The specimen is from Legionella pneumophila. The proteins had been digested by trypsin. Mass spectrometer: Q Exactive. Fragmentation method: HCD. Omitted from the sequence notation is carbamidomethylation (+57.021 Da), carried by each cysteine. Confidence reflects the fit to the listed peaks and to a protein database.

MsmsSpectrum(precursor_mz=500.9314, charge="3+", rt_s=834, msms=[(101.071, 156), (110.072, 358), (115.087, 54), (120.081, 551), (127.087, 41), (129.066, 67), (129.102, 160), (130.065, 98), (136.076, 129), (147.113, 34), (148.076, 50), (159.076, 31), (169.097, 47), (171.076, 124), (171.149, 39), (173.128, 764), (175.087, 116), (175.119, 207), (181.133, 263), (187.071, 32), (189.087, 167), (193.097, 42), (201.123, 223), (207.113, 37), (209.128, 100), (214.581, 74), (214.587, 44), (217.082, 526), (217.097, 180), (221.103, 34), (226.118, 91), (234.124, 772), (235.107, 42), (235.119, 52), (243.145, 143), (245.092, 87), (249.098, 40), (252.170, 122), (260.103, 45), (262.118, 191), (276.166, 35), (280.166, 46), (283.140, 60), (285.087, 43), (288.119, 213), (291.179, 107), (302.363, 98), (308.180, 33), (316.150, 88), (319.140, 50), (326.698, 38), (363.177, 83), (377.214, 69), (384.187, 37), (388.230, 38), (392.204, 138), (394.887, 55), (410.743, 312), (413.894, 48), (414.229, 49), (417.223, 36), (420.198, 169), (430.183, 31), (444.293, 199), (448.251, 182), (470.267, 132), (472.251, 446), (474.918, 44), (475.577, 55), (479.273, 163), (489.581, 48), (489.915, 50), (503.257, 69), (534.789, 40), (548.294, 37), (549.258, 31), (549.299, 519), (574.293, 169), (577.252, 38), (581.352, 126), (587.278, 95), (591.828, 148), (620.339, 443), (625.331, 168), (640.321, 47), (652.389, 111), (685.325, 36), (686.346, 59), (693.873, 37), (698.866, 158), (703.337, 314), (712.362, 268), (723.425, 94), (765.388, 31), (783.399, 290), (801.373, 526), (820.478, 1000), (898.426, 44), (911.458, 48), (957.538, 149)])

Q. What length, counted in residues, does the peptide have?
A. Number of residues: 14.

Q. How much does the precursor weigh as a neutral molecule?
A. 1499.772 Da [(m/z − 1.00728) × 3].

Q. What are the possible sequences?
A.
1) NFGPQHPAAHGVLR (99%)

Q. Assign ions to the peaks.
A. 175.119 y(1); 444.293 y(4); 581.352 y(5); 291.179 y(5) 2+; 652.389 y(6); 326.698 y(6) 2+; 723.425 y(7); 820.478 y(8); 410.743 y(8) 2+; 957.538 y(9); 479.273 y(9) 2+; 591.828 y(11) 2+; 394.887 y(11) 3+; 620.339 y(12) 2+; 413.894 y(12) 3+; 693.873 y(13) 2+; 262.118 b(2); 319.140 b(3); 534.789 y(10)-NH3 2+; 245.092 b(2)-NH3; 234.124 a(2); 283.140 int. GPQ; 363.177 int. PQH; 420.198 int. GPQH; 101.071 immonium Q; 110.072 immonium H; 120.081 immonium F; 414.229 y(12) 3+ 13C